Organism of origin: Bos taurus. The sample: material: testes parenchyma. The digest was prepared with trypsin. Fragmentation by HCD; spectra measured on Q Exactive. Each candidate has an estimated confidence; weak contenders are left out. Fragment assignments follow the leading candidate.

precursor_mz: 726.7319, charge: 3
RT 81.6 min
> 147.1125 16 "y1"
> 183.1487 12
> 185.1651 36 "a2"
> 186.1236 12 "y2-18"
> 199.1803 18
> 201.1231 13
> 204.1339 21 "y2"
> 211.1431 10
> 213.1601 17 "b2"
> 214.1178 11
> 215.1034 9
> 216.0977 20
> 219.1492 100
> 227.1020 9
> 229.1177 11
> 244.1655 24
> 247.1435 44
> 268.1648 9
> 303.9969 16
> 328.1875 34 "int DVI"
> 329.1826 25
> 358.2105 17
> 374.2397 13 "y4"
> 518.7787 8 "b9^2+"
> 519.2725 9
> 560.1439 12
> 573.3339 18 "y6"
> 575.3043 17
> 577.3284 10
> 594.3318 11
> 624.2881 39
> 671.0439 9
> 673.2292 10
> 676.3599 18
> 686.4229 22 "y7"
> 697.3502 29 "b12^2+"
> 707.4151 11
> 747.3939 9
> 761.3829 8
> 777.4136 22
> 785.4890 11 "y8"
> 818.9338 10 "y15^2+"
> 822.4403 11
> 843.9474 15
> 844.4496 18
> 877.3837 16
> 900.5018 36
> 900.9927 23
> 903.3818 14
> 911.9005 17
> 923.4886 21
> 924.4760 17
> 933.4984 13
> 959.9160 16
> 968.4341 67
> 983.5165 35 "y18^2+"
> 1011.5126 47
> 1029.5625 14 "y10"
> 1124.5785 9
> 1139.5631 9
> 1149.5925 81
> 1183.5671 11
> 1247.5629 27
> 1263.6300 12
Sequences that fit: {"VISELHGK[+58.0055]NIEDVIAQGIGK": "likely, 70%", "something else": "unlikely, 30%"}